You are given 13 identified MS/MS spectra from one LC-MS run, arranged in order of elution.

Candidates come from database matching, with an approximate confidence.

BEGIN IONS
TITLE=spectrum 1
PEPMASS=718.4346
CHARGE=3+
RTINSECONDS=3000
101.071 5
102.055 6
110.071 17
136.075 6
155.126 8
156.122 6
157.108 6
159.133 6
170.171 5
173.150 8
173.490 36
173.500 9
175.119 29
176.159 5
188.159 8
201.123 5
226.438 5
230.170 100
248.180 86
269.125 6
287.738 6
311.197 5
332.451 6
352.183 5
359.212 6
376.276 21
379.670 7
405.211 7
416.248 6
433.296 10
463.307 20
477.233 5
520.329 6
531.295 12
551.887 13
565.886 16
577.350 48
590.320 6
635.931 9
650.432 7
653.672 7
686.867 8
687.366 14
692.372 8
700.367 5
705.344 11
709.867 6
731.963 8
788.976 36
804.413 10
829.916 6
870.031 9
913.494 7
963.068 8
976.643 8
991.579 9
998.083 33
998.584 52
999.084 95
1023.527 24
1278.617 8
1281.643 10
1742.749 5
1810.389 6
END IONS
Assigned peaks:
| m/z | ion |
|---|---|
| 376.276 | y1 |
| 463.307 | y2 |
| 520.329 | y3 |
| 577.350 | y4 |
| 692.372 | y5 |
| 1023.527 | y8 |
| 416.248 | b1 |
| 565.886 | b3^2 |
| 788.976 | b7^2 |
| 136.075 | immonium Y |
| 230.170 | intact tag |
Proposed sequence: (tmt)-WK(tmt)K(tmt)PAYDGGSK(tmt)
Match confidence: 0.99
Modifications: a TMT 6/10/11-plex tag on the N-terminus, a TMT 6/10/11-plex tag on K2, a TMT 6/10/11-plex tag on K3 and a TMT 6/10/11-plex tag on K11 | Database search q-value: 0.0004 | Precursor neutral mass: 2152.282 Da

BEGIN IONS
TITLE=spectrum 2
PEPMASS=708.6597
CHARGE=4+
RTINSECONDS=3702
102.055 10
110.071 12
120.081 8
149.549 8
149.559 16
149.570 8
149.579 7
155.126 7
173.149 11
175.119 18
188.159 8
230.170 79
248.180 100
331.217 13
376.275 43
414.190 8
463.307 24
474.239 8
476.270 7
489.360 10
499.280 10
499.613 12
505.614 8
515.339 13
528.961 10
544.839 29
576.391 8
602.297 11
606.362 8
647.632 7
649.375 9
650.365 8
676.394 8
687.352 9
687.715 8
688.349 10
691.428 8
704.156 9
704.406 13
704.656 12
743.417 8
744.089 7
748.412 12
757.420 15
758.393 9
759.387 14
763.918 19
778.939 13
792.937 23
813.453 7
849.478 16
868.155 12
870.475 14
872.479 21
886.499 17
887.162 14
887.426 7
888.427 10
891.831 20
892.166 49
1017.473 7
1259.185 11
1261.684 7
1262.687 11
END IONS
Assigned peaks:
| m/z | ion |
|---|---|
| 544.839 | y5^2 |
| 606.362 | y9^3 |
| 649.375 | y10^3 |
| 331.217 | b1 |
| 515.339 | b3 |
| 886.499 | b6 |
| 872.479 | b11^2 |
| 744.089 | b13^3 |
| 704.156 | precursor-H2O^4 |
| 704.406 | precursor-NH3^4 |
| 102.055 | immonium E |
| 230.170 | intact tag |
| 704.656 | precursor-NH3^4+i |
Proposed sequence: (tmt)-TLALEEEQK(tmt)QDK(tmt)EK(tmt)PE
Match confidence: 0.90
Modifications: a TMT 6/10/11-plex tag on the N-terminus, a TMT 6/10/11-plex tag on K9, a TMT 6/10/11-plex tag on K12 and a TMT 6/10/11-plex tag on K14 | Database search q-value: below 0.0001 | Precursor neutral mass: 2830.610 Da
Apparently also in the isolation window: (tmt)-QAEEAEEQANTNLSK(tmt), 3+, precursor 707.36. Ions: y1 376.275, y2 463.307, y3 576.391, b4 687.352, b5 758.393, b6 887.426

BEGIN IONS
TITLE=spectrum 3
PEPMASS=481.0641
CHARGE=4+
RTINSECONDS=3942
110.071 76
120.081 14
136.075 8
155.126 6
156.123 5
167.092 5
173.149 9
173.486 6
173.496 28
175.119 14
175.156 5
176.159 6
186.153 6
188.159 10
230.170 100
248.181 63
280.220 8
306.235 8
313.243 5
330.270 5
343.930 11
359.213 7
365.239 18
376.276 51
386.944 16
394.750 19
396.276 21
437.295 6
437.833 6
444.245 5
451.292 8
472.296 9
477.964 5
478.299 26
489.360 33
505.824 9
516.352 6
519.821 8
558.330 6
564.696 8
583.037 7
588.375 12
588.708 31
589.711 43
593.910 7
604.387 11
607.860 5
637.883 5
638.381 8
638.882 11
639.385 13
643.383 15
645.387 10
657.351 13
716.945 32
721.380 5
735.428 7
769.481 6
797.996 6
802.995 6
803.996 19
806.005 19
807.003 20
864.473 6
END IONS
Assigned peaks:
| m/z | ion |
|---|---|
| 376.276 | y1 |
| 489.360 | y2 |
| 604.387 | y3 |
| 735.428 | y4 |
| 864.473 | y5 |
| 593.910 | b4^2 |
| 396.276 | b4^3 |
| 716.945 | b6^2 |
| 478.299 | b6^3 |
| 359.213 | y4-H2O^2 |
| 230.170 | intact tag |
Proposed sequence: (tmt)-K(tmt)K(tmt)LEMDLK(tmt)
Match confidence: 0.99
Modifications: a TMT 6/10/11-plex tag on the N-terminus, a TMT 6/10/11-plex tag on K1, a TMT 6/10/11-plex tag on K2 and a TMT 6/10/11-plex tag on K8 | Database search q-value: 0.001 | Precursor neutral mass: 1920.227 Da

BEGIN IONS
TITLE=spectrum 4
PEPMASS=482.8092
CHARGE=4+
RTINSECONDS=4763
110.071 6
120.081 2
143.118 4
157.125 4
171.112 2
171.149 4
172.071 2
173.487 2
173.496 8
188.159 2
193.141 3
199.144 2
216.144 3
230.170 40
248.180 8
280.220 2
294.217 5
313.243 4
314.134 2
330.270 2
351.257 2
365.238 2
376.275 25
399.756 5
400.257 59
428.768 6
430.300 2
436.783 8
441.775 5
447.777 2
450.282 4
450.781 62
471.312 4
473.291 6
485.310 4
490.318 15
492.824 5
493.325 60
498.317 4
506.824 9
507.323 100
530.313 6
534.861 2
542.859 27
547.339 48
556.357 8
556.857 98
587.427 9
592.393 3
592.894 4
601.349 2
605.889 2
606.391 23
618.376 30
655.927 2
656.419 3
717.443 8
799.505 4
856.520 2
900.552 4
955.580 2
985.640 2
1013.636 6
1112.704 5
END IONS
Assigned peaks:
| m/z | ion |
|---|---|
| 376.275 | y1 |
| 490.318 | y2 |
| 547.339 | y3 |
| 618.376 | y4 |
| 717.443 | y5 |
| 587.427 | b1 |
| 294.217 | b1^2 |
| 799.505 | b3 |
| 400.257 | b3^2 |
| 900.552 | b4 |
| 450.781 | b4^2 |
| 1013.636 | b5 |
| 507.323 | b5^2 |
| 1112.704 | b6 |
| 556.857 | b6^2 |
| 606.391 | b7^2 |
| 655.927 | b8^2 |
| 473.291 | y2-NH3 |
| 530.313 | y3-NH3 |
| 601.349 | y4-NH3 |
| 556.357 | y9-H2O^2 |
| 441.775 | b4-H2O^2 |
| 498.317 | b5-H2O^2 |
| 985.640 | a5 |
| 143.118 | VA-CO internal |
| 171.112 | VA internal |
| 171.149 | VV-CO internal |
| 172.071 | GN internal |
| 199.144 | VV internal |
| 314.134 | PDT internal |
| 230.170 | intact tag |
Proposed sequence: (tmt)-K(tmt)PDTIVVVAGNK(tmt)
Match confidence: 0.99
Modifications: a TMT 6/10/11-plex tag on the N-terminus, a TMT 6/10/11-plex tag on K1 and a TMT 6/10/11-plex tag on K12 | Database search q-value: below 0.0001 | Precursor neutral mass: 1927.208 Da

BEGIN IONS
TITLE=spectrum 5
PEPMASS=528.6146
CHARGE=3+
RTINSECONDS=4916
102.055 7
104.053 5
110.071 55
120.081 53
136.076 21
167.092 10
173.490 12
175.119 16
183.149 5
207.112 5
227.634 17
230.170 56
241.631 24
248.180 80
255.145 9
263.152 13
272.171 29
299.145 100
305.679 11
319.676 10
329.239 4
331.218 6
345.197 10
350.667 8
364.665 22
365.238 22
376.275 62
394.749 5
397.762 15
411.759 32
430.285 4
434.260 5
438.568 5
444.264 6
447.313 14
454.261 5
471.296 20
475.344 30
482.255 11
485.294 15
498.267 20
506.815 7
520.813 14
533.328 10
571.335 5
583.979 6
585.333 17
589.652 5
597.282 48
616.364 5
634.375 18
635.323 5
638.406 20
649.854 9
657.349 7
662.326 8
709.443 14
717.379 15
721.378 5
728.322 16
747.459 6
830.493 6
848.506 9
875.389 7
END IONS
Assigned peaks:
| m/z | ion |
|---|---|
| 376.275 | y1 |
| 475.344 | y2 |
| 638.406 | y3 |
| 709.443 | y4 |
| 345.197 | b1 |
| 482.255 | b2 |
| 241.631 | b2^2 |
| 597.282 | b3 |
| 299.145 | b3^2 |
| 728.322 | b4 |
| 364.665 | b4^2 |
| 875.389 | b5 |
| 454.261 | a2 |
| 104.053 | immonium M |
| 110.071 | immonium H |
| 120.081 | immonium F |
| 136.076 | immonium Y |
| 230.170 | intact tag |
Proposed sequence: (tmt)-DHDMFAYVK(tmt)
Match confidence: 0.99
Modifications: a TMT 6/10/11-plex tag on the N-terminus and a TMT 6/10/11-plex tag on K9 | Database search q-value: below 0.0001 | Protein: NADH dehydrogenase [ubiquinone] 1 subunit C2 (NDUFC2, A0A4X1UCN9) | Taxon: Sus scrofa | Precursor neutral mass: 1582.822 Da

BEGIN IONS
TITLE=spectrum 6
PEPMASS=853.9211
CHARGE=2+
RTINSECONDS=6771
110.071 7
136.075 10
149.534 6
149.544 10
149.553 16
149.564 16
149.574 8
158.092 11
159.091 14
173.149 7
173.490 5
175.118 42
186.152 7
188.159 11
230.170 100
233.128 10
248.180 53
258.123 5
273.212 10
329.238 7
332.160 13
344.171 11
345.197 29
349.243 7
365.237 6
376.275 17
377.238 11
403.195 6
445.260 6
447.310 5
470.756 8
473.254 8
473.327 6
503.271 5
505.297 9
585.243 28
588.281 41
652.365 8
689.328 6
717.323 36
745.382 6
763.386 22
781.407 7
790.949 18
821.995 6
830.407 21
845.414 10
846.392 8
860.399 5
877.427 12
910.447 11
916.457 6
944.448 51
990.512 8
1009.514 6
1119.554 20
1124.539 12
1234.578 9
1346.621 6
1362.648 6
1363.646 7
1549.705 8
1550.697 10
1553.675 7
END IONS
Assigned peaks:
| m/z | ion |
|---|---|
| 175.118 | y1 |
| 503.271 | y4 |
| 763.386 | y6 |
| 877.427 | y7 |
| 990.512 | y8 |
| 1119.554 | y9 |
| 1234.578 | y10 |
| 1362.648 | y11 |
| 345.197 | b1 |
| 473.254 | b2 |
| 588.281 | b3 |
| 717.323 | b4 |
| 830.407 | b5 |
| 944.448 | b6 |
| 158.092 | y1-NH3 |
| 344.171 | y2-NH3 |
| 860.399 | y7-NH3 |
| 445.260 | a2 |
| 689.328 | a4 |
| 916.457 | a6 |
| 258.123 | AW internal |
| 332.160 | PYA internal |
| 403.195 | PYAA internal |
| 136.075 | immonium Y |
| 159.091 | immonium W |
| 230.170 | intact tag |
| 1363.646 | y11+i |
Proposed sequence: (tmt)-DQDELNPYAAWR
Match confidence: 0.99
Modifications: a TMT 6/10/11-plex tag on the N-terminus | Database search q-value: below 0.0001 | Precursor neutral mass: 1705.828 Da
Apparently also in the isolation window: (tmt)-FQFEEVDC(cam)SYR, 2+, precursor 854.89. Ions: b2 505.297, y4 585.243, b3 652.365, b4 781.407, b5 910.447, b6 1009.514, b7 1124.539

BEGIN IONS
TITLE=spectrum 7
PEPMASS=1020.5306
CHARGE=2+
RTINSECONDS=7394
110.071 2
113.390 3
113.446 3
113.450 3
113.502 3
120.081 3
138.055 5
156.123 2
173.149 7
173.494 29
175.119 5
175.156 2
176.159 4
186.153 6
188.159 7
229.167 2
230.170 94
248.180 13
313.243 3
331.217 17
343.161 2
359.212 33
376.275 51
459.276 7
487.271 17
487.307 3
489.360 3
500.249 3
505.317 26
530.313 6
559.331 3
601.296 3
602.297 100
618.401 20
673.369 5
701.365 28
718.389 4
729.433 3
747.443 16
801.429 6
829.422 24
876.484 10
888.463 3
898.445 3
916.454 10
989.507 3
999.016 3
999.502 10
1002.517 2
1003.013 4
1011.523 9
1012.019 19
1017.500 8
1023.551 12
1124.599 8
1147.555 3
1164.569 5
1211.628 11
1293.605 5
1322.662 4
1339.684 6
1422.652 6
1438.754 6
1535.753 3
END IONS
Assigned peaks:
| m/z | ion |
|---|---|
| 376.275 | y1 |
| 505.317 | y2 |
| 618.401 | y3 |
| 747.443 | y4 |
| 876.484 | y5 |
| 1023.551 | y6 |
| 1124.599 | y7 |
| 1211.628 | y8 |
| 1339.684 | y9 |
| 1438.754 | y10 |
| 359.212 | b1 |
| 487.271 | b2 |
| 602.297 | b3 |
| 701.365 | b4 |
| 829.422 | b5 |
| 916.454 | b6 |
| 1017.500 | b7 |
| 1164.569 | b8 |
| 1293.605 | b9 |
| 1422.652 | b10 |
| 487.307 | y2-H2O |
| 729.433 | y4-H2O |
| 1322.662 | y9-NH3 |
| 898.445 | b6-H2O |
| 331.217 | a1 |
| 459.276 | a2 |
| 673.369 | a4 |
| 801.429 | a5 |
| 888.463 | a6 |
| 989.507 | a7 |
| 1011.523 | precursor-H2O^2 |
| 1012.019 | precursor-NH3^2 |
| 343.161 | QDV internal |
| 120.081 | immonium F |
| 230.170 | intact tag |
Proposed sequence: (tmt)-EQDVQSTFEEIEK(tmt)
Match confidence: 0.99
Modifications: a TMT 6/10/11-plex tag on the N-terminus and a TMT 6/10/11-plex tag on K13 | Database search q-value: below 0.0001 | Protein: 3-ketoacyl-[acyl-carrier-protein] reductase beta subunit (CBR4, A0A8D0NNA1) | Taxon: Sus scrofa | Precursor neutral mass: 2039.047 Da

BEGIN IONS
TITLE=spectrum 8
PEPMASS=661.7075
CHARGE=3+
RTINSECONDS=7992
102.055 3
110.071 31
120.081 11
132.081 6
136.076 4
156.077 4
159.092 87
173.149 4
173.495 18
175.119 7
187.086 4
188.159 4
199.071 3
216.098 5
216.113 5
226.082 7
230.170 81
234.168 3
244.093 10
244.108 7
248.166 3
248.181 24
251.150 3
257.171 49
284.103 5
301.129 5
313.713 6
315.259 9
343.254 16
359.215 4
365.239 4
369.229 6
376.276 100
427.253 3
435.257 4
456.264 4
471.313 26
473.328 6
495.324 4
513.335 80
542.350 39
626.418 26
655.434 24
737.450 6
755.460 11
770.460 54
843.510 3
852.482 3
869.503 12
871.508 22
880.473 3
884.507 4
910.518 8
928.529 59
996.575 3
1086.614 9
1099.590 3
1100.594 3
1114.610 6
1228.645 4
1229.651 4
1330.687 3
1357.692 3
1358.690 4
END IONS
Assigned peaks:
| m/z | ion |
|---|---|
| 376.276 | y1 |
| 513.335 | y2 |
| 257.171 | y2^2 |
| 626.418 | y3 |
| 313.713 | y3^2 |
| 755.460 | y4 |
| 869.503 | y5 |
| 435.257 | y5^2 |
| 343.254 | b1 |
| 471.313 | b2 |
| 542.350 | b3 |
| 655.434 | b4 |
| 770.460 | b5 |
| 871.508 | b6 |
| 928.529 | b7 |
| 1114.610 | b8 |
| 1228.645 | b9 |
| 1357.692 | b10 |
| 495.324 | y2-H2O |
| 737.450 | y4-H2O |
| 369.229 | y4-H2O^2 |
| 852.482 | y5-NH3 |
| 910.518 | b7-H2O |
| 315.259 | a1 |
| 843.510 | a6 |
| 1086.614 | a8 |
| 216.098 | NE-CO internal |
| 216.113 | GW-CO internal |
| 226.082 | NE-H2O internal |
| 244.093 | NE internal |
| 244.108 | GW internal |
| 251.150 | LH internal |
| 301.129 | WN internal |
| 102.055 | immonium E |
| 110.071 | immonium H |
| 159.092 | immonium W |
| 230.170 | intact tag |
| 1229.651 | b9+i |
| 1358.690 | b10+i |
Proposed sequence: (tmt)-LQALDTGWNELHK(tmt)
Match confidence: 0.99
Modifications: a TMT 6/10/11-plex tag on the N-terminus and a TMT 6/10/11-plex tag on K13 | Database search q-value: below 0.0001 | Precursor neutral mass: 1982.101 Da

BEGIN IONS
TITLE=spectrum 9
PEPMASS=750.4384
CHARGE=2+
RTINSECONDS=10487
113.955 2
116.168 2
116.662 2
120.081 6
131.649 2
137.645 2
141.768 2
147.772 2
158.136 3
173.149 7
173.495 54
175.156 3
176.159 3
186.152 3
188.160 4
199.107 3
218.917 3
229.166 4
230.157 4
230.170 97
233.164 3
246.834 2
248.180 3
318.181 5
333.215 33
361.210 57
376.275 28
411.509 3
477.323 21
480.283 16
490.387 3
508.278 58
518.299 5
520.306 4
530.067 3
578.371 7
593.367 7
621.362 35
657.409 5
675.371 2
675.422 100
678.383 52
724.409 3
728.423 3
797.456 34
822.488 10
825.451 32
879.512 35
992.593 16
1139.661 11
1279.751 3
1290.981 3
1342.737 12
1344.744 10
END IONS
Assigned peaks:
| m/z | ion |
|---|---|
| 376.275 | y1 |
| 477.323 | y2 |
| 578.371 | y3 |
| 675.422 | y4 |
| 822.488 | y5 |
| 879.512 | y6 |
| 992.593 | y7 |
| 1139.661 | y8 |
| 361.210 | b1 |
| 508.278 | b2 |
| 621.362 | b3 |
| 678.383 | b4 |
| 825.451 | b5 |
| 657.409 | y4-H2O |
| 333.215 | a1 |
| 480.283 | a2 |
| 593.367 | a3 |
| 797.456 | a5 |
| 199.107 | PT internal |
| 318.181 | FLG internal |
| 120.081 | immonium F |
| 230.170 | intact tag |
Proposed sequence: (tmt)-MFLGFPTTK(tmt)
Match confidence: 0.99
Modifications: a TMT 6/10/11-plex tag on the N-terminus and a TMT 6/10/11-plex tag on K9 | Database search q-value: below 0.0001 | Precursor neutral mass: 1498.862 Da

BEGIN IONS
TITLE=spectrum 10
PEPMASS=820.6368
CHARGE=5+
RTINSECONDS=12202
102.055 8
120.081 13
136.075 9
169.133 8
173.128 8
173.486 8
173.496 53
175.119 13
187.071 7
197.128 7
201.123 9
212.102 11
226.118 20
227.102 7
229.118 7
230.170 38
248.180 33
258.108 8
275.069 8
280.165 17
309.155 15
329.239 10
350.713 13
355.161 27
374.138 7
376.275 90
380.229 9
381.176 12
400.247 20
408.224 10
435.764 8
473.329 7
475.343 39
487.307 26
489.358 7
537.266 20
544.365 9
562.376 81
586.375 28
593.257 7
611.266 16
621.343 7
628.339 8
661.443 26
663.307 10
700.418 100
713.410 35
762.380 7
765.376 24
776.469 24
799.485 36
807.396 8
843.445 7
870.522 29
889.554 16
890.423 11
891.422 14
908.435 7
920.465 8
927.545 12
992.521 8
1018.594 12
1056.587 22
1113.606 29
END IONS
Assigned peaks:
| m/z | ion |
|---|---|
| 376.275 | y1 |
| 475.343 | y2 |
| 562.376 | y3 |
| 661.443 | y4 |
| 776.469 | y5 |
| 889.554 | y6 |
| 1018.594 | y7 |
| 713.410 | y11^2 |
| 329.239 | b1 |
| 487.307 | b3 |
| 586.375 | b4 |
| 700.418 | b5 |
| 799.485 | b6 |
| 870.522 | b7 |
| 927.545 | b8 |
| 1056.587 | b9 |
| 1113.606 | b10 |
| 544.365 | y3-H2O |
| 380.229 | y5-NH3^2 |
| 169.133 | PV-CO internal |
| 173.128 | VT-CO internal |
| 187.071 | GE internal |
| 197.128 | PV internal |
| 201.123 | VT internal |
| 212.102 | PN internal |
| 226.118 | PQ internal |
| 227.102 | EP internal |
| 229.118 | VE internal |
| 258.108 | QE internal |
| 309.155 | PPN internal |
| 355.161 | EPQ internal |
| 381.176 | EGPP internal |
| 408.224 | PPNV internal |
| 537.266 | PPNVE internal |
| 611.266 | PPGETE internal |
| 663.307 | PQEPPN internal |
| 102.055 | immonium E |
| 230.170 | intact tag |
Proposed sequence: (tmt)-VSAVNVAGEGPPGETEPVTVAEPQEPPNVELDVSVK(tmt)
Match confidence: 0.90
Modifications: a TMT 6/10/11-plex tag on the N-terminus and a TMT 6/10/11-plex tag on K36 | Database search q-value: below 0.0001 | Precursor neutral mass: 4098.148 Da

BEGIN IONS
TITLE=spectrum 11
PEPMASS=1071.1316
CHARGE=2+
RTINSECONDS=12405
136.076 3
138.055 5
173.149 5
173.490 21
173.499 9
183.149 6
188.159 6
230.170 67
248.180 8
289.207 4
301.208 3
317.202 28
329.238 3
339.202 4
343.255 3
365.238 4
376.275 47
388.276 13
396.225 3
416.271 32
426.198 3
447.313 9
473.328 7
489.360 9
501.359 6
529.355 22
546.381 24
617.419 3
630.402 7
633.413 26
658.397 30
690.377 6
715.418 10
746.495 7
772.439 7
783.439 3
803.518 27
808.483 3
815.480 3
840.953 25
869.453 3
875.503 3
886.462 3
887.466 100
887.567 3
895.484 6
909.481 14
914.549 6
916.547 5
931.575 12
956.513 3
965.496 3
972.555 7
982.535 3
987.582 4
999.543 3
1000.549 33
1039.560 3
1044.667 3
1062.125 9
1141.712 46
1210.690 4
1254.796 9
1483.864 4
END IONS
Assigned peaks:
| m/z | ion |
|---|---|
| 376.275 | y1 |
| 489.360 | y2 |
| 546.381 | y3 |
| 633.413 | y4 |
| 746.495 | y5 |
| 803.518 | y6 |
| 931.575 | y7 |
| 1044.667 | y8 |
| 1141.712 | y9 |
| 1254.796 | y10 |
| 1483.864 | y13 |
| 317.202 | b1 |
| 416.271 | b2 |
| 529.355 | b3 |
| 658.397 | b4 |
| 715.418 | b5 |
| 772.439 | b6 |
| 887.466 | b7 |
| 1000.549 | b8 |
| 1210.690 | b10 |
| 914.549 | y7-NH3 |
| 869.453 | b7-H2O |
| 982.535 | b8-H2O |
| 289.207 | a1 |
| 388.276 | a2 |
| 501.359 | a3 |
| 630.402 | a4 |
| 972.555 | a8 |
| 1062.125 | precursor-H2O^2 |
| 339.202 | PLQ internal |
| 396.225 | PLQG internal |
| 230.170 | intact tag |
Proposed sequence: (tmt)-SVLEGGDIPLQGLSGLK(tmt)
Match confidence: 0.99
Modifications: a TMT 6/10/11-plex tag on the N-terminus and a TMT 6/10/11-plex tag on K17 | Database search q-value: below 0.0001 | Precursor neutral mass: 2140.249 Da

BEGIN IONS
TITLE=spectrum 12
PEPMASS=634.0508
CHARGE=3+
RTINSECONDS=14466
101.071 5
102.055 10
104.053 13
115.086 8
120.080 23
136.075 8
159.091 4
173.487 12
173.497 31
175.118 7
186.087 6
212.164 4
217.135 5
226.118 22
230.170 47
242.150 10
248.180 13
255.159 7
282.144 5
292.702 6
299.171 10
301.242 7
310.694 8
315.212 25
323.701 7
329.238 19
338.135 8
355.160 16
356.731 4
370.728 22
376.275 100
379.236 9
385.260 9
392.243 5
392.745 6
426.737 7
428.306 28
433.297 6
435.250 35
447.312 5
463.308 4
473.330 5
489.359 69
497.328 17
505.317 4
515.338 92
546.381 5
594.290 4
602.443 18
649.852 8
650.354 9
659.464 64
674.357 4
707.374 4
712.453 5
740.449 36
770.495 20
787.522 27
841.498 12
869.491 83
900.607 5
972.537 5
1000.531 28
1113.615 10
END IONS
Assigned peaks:
| m/z | ion |
|---|---|
| 376.275 | y1 |
| 489.359 | y2 |
| 602.443 | y3 |
| 659.464 | y4 |
| 787.522 | y5 |
| 900.607 | y6 |
| 329.238 | b1 |
| 428.306 | b2 |
| 515.338 | b3 |
| 740.449 | b5 |
| 869.491 | b6 |
| 1000.531 | b7 |
| 1113.615 | b8 |
| 770.495 | y5-NH3 |
| 497.328 | b3-H2O |
| 301.242 | a1 |
| 712.453 | a5 |
| 841.498 | a6 |
| 972.537 | a7 |
| 186.087 | QG internal |
| 226.118 | PQ internal |
| 242.150 | LQ internal |
| 299.171 | LQG internal |
| 355.160 | PQE internal |
| 101.071 | immonium Q |
| 102.055 | immonium E |
| 104.053 | immonium M |
| 230.170 | intact tag |
Proposed sequence: (tmt)-VVSPQEMLQGLLK(tmt)
Match confidence: 0.99
Modifications: a TMT 6/10/11-plex tag on the N-terminus and a TMT 6/10/11-plex tag on K13 | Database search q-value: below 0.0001 | Precursor neutral mass: 1899.131 Da

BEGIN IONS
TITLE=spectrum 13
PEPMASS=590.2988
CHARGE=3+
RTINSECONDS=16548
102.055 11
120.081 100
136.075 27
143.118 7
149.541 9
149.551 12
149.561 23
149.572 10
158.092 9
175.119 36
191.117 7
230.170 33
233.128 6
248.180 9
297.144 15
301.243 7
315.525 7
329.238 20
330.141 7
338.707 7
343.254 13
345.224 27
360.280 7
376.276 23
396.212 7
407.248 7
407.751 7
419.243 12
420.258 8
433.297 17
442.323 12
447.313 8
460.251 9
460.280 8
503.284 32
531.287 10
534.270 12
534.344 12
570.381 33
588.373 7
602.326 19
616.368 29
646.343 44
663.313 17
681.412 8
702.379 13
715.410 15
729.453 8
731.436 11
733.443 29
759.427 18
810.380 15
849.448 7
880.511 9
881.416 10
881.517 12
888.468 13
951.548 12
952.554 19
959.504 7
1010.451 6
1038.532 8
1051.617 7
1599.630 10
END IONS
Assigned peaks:
| m/z | ion |
|---|---|
| 175.119 | y1 |
| 419.243 | y3 |
| 534.270 | y4 |
| 663.313 | y5 |
| 810.380 | y6 |
| 881.416 | y7 |
| 1010.451 | y8 |
| 329.238 | b1 |
| 460.280 | b2 |
| 646.343 | b4 |
| 759.427 | b5 |
| 888.468 | b6 |
| 959.504 | b7 |
| 158.092 | y1-NH3 |
| 301.243 | a1 |
| 731.436 | a5 |
| 102.055 | immonium E |
| 120.081 | immonium F |
| 230.170 | intact tag |
Proposed sequence: (tmt)-VMEGLEAFEDLMR
Match confidence: 0.99
Modifications: a TMT 6/10/11-plex tag on the N-terminus | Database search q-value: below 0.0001 | Precursor neutral mass: 1767.875 Da
Apparently also in the isolation window: (tmt)-VIQYFAVIAAIGDR, 3+, precursor 589.01. Ions: b2 442.323, y4 460.251, y5 531.287, b3 570.381, y6 602.326, y7 715.410, b4 733.443, b5 880.511, b6 951.548

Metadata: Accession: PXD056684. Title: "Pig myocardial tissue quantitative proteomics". Species of origin: Sus scrofa domesticus. Sample details: strain: Large White; material: myocardial tissue. Proteins were cut into peptides with trypsin. Acquired on Orbitrap Fusion with HCD.